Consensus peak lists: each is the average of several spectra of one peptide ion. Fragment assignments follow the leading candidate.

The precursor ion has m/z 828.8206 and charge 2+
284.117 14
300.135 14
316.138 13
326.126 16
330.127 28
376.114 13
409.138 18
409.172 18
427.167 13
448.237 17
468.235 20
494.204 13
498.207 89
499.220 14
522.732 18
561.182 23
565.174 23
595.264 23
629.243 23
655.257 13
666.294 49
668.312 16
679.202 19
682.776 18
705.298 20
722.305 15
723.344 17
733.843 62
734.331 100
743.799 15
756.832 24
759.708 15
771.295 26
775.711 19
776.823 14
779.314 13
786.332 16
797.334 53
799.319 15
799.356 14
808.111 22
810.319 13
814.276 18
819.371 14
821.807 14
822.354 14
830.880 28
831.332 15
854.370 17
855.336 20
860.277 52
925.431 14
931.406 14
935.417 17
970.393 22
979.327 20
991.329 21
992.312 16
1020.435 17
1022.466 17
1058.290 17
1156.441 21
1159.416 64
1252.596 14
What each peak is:
860.277  y9
991.329  y10 +M
1159.416  y12 +PA
330.127  b3 +EEA
427.167  b4 +P
498.207  b5 +A
595.264  b6 +P
666.294  b7 +A
797.334  b8 +M
854.370  b9 +G
1156.441  b13
409.172  b4-18
779.314  b8-18
300.135  internal PAM
Interpretation: EEAPAPAMGGGMGGM(ox)DY 55%; or EEAPAPAMGGGM(ox)GGMDY 40%
The peaks do not settle the modification site.
Protein: Chaperonin CPN60-1, mitochondrial (CPN60I, P29185); Position in protein: 561-577

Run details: Sample origin: Zea mays. Method used for fragmentation: CID.